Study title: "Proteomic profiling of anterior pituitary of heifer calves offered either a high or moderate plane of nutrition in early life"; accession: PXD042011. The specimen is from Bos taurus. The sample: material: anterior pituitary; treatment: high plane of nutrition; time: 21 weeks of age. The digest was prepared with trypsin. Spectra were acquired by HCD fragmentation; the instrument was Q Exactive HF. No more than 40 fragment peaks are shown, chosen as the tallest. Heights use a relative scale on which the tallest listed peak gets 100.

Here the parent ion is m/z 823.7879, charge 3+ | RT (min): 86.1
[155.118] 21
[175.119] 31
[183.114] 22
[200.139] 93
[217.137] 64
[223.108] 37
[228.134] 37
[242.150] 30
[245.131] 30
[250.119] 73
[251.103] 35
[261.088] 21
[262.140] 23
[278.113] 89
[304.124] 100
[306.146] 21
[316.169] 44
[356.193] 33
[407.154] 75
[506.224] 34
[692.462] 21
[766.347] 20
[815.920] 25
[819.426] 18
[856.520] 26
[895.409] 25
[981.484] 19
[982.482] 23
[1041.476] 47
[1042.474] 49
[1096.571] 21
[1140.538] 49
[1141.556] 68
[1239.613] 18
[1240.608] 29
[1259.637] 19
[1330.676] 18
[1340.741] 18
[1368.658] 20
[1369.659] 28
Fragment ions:
856.520,y7
1340.741,y11
228.134,b2 +NL
356.193,b3 +Q
1096.571,b18-H2O(2+)
200.139,a2
Assignment: NLQQQYLQINQEITELRPLK, 0.60; other, 0.40
Another precursor seems to contribute: NYEVVFQEEFWR/2 at m/z 823.38, with y1 175.119, b2 278.113, b3 407.154, b4 506.224, y5 766.347, y7 1041.476, y9 1239.613, y10 1368.658